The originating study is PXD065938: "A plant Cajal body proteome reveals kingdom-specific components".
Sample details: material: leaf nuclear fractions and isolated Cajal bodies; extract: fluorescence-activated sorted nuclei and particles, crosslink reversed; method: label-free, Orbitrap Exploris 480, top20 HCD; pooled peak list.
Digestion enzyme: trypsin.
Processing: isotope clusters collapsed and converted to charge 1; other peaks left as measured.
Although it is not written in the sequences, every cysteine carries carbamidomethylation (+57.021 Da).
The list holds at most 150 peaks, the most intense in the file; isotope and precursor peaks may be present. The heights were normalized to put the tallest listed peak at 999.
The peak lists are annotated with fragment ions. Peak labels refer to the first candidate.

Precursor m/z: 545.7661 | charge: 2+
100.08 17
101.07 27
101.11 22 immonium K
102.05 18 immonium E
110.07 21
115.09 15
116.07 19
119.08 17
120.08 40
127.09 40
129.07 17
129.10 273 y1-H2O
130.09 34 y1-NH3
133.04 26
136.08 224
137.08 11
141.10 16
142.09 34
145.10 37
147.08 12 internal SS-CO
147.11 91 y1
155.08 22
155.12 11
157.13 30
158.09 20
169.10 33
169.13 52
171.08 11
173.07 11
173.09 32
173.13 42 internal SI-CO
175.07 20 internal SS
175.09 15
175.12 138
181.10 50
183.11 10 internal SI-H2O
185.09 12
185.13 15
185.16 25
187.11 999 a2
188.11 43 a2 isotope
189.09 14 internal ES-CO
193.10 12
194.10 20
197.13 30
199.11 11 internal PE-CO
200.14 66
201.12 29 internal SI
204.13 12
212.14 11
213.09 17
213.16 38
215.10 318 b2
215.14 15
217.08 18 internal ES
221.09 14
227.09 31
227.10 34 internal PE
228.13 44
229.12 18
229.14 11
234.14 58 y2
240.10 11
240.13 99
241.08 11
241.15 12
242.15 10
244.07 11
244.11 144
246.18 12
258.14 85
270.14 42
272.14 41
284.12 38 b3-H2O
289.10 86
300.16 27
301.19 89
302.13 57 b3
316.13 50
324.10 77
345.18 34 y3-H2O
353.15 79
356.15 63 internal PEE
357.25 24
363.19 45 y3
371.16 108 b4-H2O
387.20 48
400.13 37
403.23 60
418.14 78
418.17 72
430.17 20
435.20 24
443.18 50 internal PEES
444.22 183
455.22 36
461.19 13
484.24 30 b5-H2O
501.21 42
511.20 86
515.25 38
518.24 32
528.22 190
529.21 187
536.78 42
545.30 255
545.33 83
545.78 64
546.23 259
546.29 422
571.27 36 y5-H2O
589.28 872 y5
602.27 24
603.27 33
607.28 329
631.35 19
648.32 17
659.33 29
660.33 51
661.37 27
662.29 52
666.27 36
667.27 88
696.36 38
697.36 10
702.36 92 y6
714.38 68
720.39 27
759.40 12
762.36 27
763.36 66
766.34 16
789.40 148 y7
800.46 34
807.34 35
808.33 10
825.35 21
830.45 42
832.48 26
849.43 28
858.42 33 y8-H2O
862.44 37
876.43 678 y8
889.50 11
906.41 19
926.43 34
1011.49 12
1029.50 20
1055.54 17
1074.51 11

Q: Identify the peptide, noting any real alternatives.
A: DVSSIPEESK (firm)

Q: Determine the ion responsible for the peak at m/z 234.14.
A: The signal at m/z 234.14 is annotated y2: the last 2 residues (SK), charge 1+.

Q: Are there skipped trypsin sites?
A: None.